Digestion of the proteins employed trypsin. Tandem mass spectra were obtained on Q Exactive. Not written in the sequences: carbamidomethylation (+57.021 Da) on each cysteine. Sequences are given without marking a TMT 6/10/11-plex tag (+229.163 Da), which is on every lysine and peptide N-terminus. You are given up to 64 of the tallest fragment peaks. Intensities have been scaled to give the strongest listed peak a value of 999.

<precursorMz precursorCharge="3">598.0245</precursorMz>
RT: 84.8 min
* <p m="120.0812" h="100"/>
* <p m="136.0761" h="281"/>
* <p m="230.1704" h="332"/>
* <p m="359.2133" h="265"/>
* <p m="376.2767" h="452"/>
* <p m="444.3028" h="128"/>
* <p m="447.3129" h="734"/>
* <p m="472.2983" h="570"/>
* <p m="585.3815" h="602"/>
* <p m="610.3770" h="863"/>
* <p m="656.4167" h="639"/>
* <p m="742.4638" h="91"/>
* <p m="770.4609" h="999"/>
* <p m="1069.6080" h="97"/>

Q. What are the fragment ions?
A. 770.46 b5 | 610.38 y3 | 447.31 y2 | 656.42 b4 | 585.38 b3 | 472.30 b2 | 376.28 y1 | 230.17 tag ion | 136.08 immonium Y | 359.21 b1 | 444.30 a2 | 1069.61 b8 | 742.46 a5

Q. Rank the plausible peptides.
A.
#1 ELIANLGEIYAK (confidence 99%)

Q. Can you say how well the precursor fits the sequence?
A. The calculated m/z comes out at 598.0255, for an error of -1.7 ppm.

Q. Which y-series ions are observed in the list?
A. y1, y2 and y3.

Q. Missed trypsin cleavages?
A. No missed cleavages.